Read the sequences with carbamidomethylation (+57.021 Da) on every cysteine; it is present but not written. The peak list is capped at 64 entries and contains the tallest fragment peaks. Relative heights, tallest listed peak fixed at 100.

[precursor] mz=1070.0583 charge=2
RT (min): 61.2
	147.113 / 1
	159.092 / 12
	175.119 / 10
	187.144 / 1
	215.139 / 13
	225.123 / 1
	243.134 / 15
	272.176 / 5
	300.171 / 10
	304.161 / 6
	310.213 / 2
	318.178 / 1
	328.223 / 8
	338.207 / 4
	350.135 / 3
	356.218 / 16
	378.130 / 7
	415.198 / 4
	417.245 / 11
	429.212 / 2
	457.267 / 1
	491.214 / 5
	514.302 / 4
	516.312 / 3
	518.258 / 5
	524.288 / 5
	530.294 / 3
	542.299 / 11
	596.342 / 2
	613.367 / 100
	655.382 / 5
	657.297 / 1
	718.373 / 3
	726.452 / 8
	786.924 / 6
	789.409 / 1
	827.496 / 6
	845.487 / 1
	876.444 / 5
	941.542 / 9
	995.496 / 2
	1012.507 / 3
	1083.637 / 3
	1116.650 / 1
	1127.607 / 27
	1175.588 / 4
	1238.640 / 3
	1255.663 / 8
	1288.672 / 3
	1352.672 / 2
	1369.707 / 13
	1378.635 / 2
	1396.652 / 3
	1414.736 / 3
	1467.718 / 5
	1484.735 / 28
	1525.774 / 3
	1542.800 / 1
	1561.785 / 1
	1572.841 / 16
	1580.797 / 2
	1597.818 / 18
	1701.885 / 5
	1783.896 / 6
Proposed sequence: EILWLDNQGENTIPVLER (very strong)
Formula: C95H151N25O31 | Matched intensity: 80% | Backbone bonds with an ion: 15 of 17
Peak annotations:
175.119 y1
304.161 y2
417.245 y3
516.312 y4
613.367 y5
726.452 y6
827.496 y7
941.542 y8
1127.607 y10
1255.663 y11
1369.707 y12
1484.735 y13
1597.818 y14
1783.896 y15
243.134 b2
356.218 b3
542.299 b4
655.382 b5
1012.507 b8
596.342 y5-NH3
1238.640 y11-NH3
1352.672 y12-NH3
1467.718 y13-NH3
1580.797 y14-NH3
225.123 b2-H2O
338.207 b3-H2O
524.288 b4-H2O
215.139 a2
328.223 a3
514.302 a4
272.176 internal LW-CO
300.171 internal LW
310.213 internal IPV
415.198 internal WLD
159.092 imm(W)

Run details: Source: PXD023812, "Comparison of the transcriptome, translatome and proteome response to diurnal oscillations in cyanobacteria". Origin (species): Synechocystis sp. PCC 6803 substr. GT-I. Sample conditions: strain: PCC 6803 substrain GT-I; material: cells; medium: BG-11; setting: turbidostat photobioreactor, artificial day-night light regime, 7% CO2. The digesting enzyme was trypsin. Run on Q Exactive HF, fragmented with HCD.